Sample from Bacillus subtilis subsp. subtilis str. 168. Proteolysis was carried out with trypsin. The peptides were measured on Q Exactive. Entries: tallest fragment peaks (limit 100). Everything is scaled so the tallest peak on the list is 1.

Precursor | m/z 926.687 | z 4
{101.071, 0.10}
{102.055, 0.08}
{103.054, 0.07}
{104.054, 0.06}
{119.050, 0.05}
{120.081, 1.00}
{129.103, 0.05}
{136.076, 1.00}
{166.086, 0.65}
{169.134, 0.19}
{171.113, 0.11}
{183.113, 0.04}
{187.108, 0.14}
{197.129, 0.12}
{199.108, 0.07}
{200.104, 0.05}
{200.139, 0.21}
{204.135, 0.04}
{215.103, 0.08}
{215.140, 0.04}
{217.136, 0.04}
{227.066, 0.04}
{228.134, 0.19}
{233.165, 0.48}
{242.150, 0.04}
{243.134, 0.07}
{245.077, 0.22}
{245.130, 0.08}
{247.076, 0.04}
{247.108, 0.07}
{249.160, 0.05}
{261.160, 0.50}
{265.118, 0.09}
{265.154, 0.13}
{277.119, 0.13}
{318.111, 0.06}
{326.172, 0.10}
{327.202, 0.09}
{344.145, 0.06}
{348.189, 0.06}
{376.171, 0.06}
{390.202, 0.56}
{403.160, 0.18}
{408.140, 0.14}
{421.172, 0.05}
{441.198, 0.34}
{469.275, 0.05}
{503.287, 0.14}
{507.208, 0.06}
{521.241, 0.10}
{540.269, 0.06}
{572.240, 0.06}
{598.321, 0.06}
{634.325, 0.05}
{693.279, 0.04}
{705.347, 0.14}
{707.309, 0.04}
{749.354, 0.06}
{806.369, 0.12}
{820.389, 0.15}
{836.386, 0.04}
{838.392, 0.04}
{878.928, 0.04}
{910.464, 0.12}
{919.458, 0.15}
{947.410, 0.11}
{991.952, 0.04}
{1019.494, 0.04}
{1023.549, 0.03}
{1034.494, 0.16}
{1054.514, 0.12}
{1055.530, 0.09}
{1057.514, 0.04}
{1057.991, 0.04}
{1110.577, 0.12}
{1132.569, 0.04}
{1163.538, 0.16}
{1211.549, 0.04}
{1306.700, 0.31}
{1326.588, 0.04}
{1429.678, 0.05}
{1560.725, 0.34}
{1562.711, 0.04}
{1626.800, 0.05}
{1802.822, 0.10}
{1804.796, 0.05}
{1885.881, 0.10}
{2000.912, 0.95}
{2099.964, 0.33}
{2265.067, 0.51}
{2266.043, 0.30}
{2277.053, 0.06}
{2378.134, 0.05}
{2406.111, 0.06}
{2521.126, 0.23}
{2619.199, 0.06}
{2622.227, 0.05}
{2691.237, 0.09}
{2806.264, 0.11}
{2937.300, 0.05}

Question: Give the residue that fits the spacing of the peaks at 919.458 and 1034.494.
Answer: The spacing comes out at 115.036. That corresponds to aspartate (D), residue mass 115.027.

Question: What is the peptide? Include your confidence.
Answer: IFELMDAVDEYIPTPERDTEKPFMMPVEDVF
Conf.: confident, 99%
Close rivals: none close

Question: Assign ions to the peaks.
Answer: 166.086 y1, 265.154 y2, 705.347 y6, 836.386 y7, 1211.549 y10, 2265.067 y19, 2378.134 y20, 261.160 b2, 390.202 b3, 503.287 b4, 634.325 b5, 749.354 b6, 820.389 b7, 919.458 b8, 1034.494 b9, 1163.538 b10, 1326.588 b11, 233.165 a2, 169.134 internal PV-CO, 171.113 internal AV, 187.108 internal VD-CO, 197.129 internal PV, 199.108 internal PT, 215.103 internal VD, 215.140 internal EL-CO, 217.136 internal LM-CO, 227.066 internal DE-H2O, 243.134 internal EL, 245.077 internal DE, 245.130 internal LM, 247.076 internal MD, 277.119 internal FE, 318.111 internal MDA, 326.172 internal PVE, 344.145 internal VDE, 376.171 internal PFM, 408.140 internal DEY, 441.198 internal PVED, 507.208 internal VDEY, 521.241 internal FELM, 540.269 internal PVEDV, 102.055 Imm-E, 104.054 Imm-M, 120.081 Imm-F, 136.076 Imm-Y

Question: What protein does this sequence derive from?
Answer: Elongation factor Tu (tuf, P33166), residues 190 to 220.

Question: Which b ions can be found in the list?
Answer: b2, b3, b4, b5, b6, b7, b8, b9, b10 and b11.